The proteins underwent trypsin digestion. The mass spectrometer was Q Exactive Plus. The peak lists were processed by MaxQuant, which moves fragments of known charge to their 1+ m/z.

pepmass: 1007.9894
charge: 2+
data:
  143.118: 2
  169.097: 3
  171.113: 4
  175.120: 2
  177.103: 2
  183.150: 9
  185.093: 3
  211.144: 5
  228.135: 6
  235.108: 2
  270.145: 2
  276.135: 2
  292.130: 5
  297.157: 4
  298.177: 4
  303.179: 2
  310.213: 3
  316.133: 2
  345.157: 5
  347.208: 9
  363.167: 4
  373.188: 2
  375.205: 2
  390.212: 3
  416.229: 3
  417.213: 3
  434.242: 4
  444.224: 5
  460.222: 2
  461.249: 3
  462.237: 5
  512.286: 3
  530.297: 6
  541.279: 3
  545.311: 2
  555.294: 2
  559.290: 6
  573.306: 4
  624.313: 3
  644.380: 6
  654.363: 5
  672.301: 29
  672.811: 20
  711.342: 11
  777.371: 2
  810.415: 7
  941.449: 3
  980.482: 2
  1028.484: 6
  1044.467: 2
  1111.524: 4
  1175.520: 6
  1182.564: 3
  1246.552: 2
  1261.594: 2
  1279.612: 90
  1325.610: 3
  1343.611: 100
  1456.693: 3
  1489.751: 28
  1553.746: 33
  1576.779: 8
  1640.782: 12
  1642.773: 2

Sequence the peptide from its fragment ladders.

Neutral mass 2013.964 Da (precursor m/z 1007.9894, 2+).

With water plus a proton (19.018) as the starting point, the y ladder from the C-terminus reads:
y1 175.120: +156.102 = R
y? 303.179: +128.059 = perhaps Q, or A + G (order unknown)
y? 390.212: +87.033 = S
y? 461.249: +71.037 = A
y? 624.313: +163.064 = Y
y? 711.342: +87.029 = S
y? 810.415: +99.073 = V
y? 941.449: +131.034 = M
y? 1028.484: +87.035 = S
y? 1175.520: +147.036 = M(+15.99)
y? 1246.552: +71.032 = A
y? 1343.611: +97.059 = P
y? 1456.693: +113.082 = L/I
y? 1553.746: +97.053 = P
y? 1640.782: +87.036 = S
From the final y ion to the full peptide (MH+): 374.19 = residues left unassigned

Start at 1.007 (a proton) and follow the b series from the N-terminus:
b2 171.113: +170.106 = perhaps A + V, or G + L/I (order unknown)
b3 228.135: +57.022 = G
b4 375.205: +147.070 = F
b5 462.237: +87.032 = S
b6 559.290: +97.053 = P

Putting the steps together: <170.106>GFSPLPAM(+15.99)SMVSYAS<128.059>R. This is not a full sequence. Leu and Ile weigh the same, so both are written L.

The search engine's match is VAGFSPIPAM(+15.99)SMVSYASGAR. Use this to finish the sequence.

- VA: calculated 170.106, observed 170.106
- GA: calculated 128.059, observed 128.059
Calculated mass 2013.965 Da; observed 2013.964 Da.

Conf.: 98%
Fragment ions:
* 143.12 = a(2)
* 169.10 = int PA
* 171.11 = b(2)
* 175.12 = y(1)
* 183.15 = int PI-CO
* 185.09 = int SP
* 211.14 = int PI
* 228.14 = b(3)
* 235.11 = int FS
* 276.14 = int AGF
* 292.13 = int GFS
* 298.18 = int SPI
* 303.18 = y(3)
* 316.13 = int PAM(+15.99)
* 347.21 = a(4)
* 363.17 = int AGFS
* 373.19 = y(4)-NH3
* 375.21 = b(4)
* 390.21 = y(4)
* 434.24 = a(5)
* 444.22 = b(5)-H2O
* 461.25 = y(5)
* 462.24 = b(5)
* 541.28 = b(6)-H2O
* 559.29 = b(6)
* 624.31 = y(6)
* 654.36 = b(7)-H2O
* 672.30 = y(13) 2+
* 711.34 = y(7)
* 777.37 = y(15) 2+
* 810.42 = y(8)
* 941.45 = y(9)
* 1028.48 = y(10)
* 1111.52 = y(11)-CH4SO
* 1175.52 = y(11)
* 1182.56 = y(12)-CH4SO
* 1246.55 = y(12)
* 1279.61 = y(13)-CH4SO
* 1325.61 = y(13)-H2O
* 1343.61 = y(13)
* 1456.69 = y(14)
* 1489.75 = y(15)-CH4SO
* 1553.75 = y(15)
* 1576.78 = y(16)-CH4SO
* 1640.78 = y(16)